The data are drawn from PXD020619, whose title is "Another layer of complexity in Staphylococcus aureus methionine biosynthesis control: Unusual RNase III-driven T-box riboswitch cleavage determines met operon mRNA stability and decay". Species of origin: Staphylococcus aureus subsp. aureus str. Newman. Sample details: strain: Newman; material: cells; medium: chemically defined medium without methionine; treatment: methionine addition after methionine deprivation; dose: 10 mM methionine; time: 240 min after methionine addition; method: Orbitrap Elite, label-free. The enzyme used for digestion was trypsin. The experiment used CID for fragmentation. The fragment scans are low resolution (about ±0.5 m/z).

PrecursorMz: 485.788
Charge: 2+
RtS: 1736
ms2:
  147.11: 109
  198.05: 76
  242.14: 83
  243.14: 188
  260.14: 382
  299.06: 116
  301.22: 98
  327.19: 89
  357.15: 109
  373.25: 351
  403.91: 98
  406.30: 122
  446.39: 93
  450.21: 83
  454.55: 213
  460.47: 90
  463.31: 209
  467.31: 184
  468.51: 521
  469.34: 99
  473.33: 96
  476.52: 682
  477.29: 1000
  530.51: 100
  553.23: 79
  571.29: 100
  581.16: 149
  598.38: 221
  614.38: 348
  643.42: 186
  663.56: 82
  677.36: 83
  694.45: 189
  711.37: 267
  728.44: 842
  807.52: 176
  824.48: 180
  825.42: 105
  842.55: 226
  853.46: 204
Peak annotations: y1 = 147.11, y2-H2O = 242.14, b2 = 243.14, y2 = 260.14, b3 = 357.15, y3 = 373.25, parent-H2O^2+ = 476.52, b5 = 598.38, y5 = 614.38, b6 = 711.37, y6 = 728.44, b7-NH3 = 807.52, b7 = 824.48, b7 M+1 = 825.42, y7 = 842.55
Peptide matches: {"(+57.02)-ANNQIILK": 0.65}
Precursor neutral mass: 969.561 Da